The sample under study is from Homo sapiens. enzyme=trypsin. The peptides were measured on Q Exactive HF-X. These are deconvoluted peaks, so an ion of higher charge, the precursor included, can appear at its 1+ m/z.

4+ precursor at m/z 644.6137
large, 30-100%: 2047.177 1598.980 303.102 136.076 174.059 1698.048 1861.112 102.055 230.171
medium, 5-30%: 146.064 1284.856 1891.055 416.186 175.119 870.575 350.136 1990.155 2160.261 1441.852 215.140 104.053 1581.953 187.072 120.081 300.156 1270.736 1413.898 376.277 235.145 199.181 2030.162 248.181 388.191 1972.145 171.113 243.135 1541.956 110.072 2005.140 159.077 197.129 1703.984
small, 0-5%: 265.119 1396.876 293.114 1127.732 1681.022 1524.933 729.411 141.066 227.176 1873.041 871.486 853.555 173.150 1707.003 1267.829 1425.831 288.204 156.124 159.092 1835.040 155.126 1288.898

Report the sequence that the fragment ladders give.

Precursor (4+) at m/z 644.6137: neutral mass 2574.426 Da.

y ladder, read from the C-terminal end, beginning with water plus a proton (19.018):
y1 175.119: +156.101 = R
y2 288.204: +113.085 = L/I
y(n) 870.575: +582.371 = an unread stretch
y(n) 1284.856: +414.281 = a gap, perhaps G + K(+229.16)
y(n) 1413.898: +129.042 = E
y(n) 1541.956: +128.058 = Q
y(n) 1598.980: +57.024 = G
y(n) 1698.048: +99.068 = V
y(n) 1861.112: +163.064 = Y
y(n) 1990.155: +129.043 = E
y(n) 2047.177: +57.022 = G
y(n) 2160.261: +113.084 = L/I
Step from the last y ion to MH+: 415.17 = an unread stretch

Starting from a proton (1.007), the b series reads from the N-terminus:
b1 174.059: +173.052 = M with the terminal +42.01
b2 303.102: +129.043 = E
b3 416.186: +113.084 = L/I

So far the sequence reads [+42.0106]-MELLGEYVGQE{414.281}{582.371}LR, with masses in place of the unread parts. Each L may be isoleucine.

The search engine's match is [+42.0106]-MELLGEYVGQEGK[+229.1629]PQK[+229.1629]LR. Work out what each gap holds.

The gap of 414.281 is GK[+229.1629], calculated 414.279.
The gap of 582.371 is PQK[+229.1629], calculated 582.369.
Its calculated mass is 2574.425 Da, and the precursor gives 2574.426.

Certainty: 99%
Identified fragments: imm. E at 102.055; imm. M at 104.053; imm. Y at 136.076; a1 at 146.064; internal-GE-28 at 159.077; internal-LG at 171.113; b1 at 174.059; y1 at 175.119; internal-GE at 187.072; internal-LL-28 at 199.181; internal-EL-28 at 215.140; internal-LL at 227.176; whole tag at 230.171; internal-EL at 243.135; internal-EY-28 at 265.119; y2 at 288.204; internal-EY at 293.114; internal-LGE at 300.156; b2 at 303.102; internal-GEY at 350.136; a3 at 388.191; b3 at 416.186; y5-17 at 853.555; y5 at 870.575; y7-17 at 1267.829; y7 at 1284.856; y8-17 at 1396.876; y8 at 1413.898; y9-17 at 1524.933; y9 at 1541.956; y10-17 at 1581.953; y10 at 1598.980; y11-17 at 1681.022; y11 at 1698.048; y12 at 1861.112; y13-18 at 1972.145; y13 at 1990.155; y14-17 at 2030.162; y14 at 2047.177; y15 at 2160.261